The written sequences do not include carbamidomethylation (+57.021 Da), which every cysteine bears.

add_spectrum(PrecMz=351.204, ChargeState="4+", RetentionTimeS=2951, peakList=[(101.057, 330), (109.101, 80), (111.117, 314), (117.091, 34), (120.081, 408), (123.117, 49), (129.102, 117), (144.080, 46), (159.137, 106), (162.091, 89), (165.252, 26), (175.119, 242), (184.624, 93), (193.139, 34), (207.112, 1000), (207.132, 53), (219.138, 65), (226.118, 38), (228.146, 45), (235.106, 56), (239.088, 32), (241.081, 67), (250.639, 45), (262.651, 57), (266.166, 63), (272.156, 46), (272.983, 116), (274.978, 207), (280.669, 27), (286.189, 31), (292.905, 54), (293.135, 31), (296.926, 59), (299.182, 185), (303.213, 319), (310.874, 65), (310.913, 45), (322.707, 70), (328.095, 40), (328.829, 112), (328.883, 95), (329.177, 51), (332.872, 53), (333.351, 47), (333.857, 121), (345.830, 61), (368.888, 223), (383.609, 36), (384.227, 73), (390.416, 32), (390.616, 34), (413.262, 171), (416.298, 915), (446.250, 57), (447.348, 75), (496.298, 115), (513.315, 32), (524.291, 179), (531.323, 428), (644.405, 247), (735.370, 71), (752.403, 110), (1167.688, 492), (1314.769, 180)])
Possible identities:
#1 SFARAPQLDLKR - confident, 99%
Mods: none; Bonds covered: 7 of 11; Order not fixed by the main ion series: A3-Q7
Fragment matches:
mz,ion
207.112,a2
416.298,y3
1167.688,y10
531.323,y4
120.081,immonium F
303.213,y2
644.405,y5
175.119,y1
299.182,internal ARA
1314.769,y11
322.707,y5^2
266.166,y4^2
446.250,internal FARA
235.106,b2
228.146,internal AR
226.118,internal PQ
513.315,y4-H2O
286.189,y2-NH3

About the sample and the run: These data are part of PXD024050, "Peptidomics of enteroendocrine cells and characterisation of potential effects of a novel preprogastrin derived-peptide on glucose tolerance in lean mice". The analysed material came from Mus musculus. Digestion: none; peptides measured without protease treatment. Note that the instrument was Q Exactive.